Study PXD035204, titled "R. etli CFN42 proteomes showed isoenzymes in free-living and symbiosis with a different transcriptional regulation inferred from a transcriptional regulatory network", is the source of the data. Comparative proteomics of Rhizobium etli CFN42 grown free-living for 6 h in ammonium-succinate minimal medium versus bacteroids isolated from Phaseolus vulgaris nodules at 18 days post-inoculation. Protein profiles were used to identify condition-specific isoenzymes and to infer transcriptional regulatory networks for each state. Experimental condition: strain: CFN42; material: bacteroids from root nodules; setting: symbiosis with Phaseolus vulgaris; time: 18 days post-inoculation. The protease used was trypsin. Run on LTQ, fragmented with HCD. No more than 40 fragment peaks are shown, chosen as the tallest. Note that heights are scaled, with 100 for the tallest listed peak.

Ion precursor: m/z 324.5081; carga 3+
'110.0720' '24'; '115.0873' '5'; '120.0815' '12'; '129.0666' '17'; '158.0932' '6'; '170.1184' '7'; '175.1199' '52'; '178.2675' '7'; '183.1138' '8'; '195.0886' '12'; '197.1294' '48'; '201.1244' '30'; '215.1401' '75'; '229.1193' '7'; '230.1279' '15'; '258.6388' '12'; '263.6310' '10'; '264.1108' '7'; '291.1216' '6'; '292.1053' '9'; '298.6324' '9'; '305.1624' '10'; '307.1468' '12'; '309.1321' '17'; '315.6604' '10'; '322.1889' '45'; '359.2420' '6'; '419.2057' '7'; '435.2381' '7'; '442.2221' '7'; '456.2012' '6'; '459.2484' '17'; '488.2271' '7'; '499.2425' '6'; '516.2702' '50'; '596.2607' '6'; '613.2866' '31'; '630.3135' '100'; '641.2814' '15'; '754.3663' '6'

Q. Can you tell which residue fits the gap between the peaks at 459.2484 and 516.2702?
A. Gap: 57.0218 | Match: glycine (G) | Residue mass: 57.0215

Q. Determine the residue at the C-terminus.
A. R (arginine).

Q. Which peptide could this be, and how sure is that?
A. VEINGHFR
Match confidence: almost certain, 99%

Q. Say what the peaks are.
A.
110.0720  immonium H
120.0815  immonium F
158.0932  y1-NH3
175.1199  y1
195.0886  internal-GH
201.1244  a2
229.1193  b2
230.1279  y3++
258.6388  y4++
305.1624  y2-NH3
307.1468  y5-NH3++
309.1321  internal-NGH
315.6604  y5++
322.1889  y2
442.2221  y3-NH3
456.2012  internal-NGHF
459.2484  y3
499.2425  y4-NH3
516.2702  y4
613.2866  y5-NH3
630.3135  y5

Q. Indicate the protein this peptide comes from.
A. Dihydrolipoyl dehydrogenase (lpdAch2, Q2K3F8), residues 297 to 304.